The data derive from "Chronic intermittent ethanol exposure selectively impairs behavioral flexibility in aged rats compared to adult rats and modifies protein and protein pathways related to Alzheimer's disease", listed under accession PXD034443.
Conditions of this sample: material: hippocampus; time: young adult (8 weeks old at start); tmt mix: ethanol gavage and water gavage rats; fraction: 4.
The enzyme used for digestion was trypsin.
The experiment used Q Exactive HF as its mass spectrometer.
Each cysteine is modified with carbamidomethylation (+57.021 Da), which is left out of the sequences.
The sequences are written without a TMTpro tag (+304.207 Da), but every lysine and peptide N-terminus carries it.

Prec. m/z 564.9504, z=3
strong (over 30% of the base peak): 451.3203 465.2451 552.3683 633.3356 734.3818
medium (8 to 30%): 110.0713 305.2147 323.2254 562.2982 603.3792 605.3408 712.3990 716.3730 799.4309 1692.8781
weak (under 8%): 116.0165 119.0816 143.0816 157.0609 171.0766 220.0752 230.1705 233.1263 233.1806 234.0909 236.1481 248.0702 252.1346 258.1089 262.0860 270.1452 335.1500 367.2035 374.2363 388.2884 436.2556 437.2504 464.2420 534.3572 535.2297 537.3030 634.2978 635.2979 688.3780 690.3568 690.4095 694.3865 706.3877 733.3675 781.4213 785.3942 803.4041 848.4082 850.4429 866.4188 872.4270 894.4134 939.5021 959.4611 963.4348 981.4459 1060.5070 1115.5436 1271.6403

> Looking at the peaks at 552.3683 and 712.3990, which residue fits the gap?
The gap comes to 160.0307. The residue that fits is cysteine (C) with carbamidomethylation, residue mass 160.0306.

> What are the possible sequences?
CPATCSCTK [very high]

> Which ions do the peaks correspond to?
220.08 is int(CS-28), 234.09 is int(TC-28), 248.07 is int(CS), 252.13 is int(PAT-18), 262.09 is int(TC), 270.15 is int(PAT), 305.21 is intact tag, 437.25 is a1, 451.32 is y1, 465.25 is b1, 534.36 is y2-18, 552.37 is y2, 562.30 is b2, 605.34 is a3, 633.34 is b3, 694.39 is y3-18, 706.39 is a4, 712.40 is y3, 716.37 is b4-18, 734.38 is b4, 781.42 is y4-18, 799.43 is y4, 866.42 is a5, 894.41 is b5, 959.46 is y5, 963.43 is b6-18, 981.45 is b6, 1060.51 is y6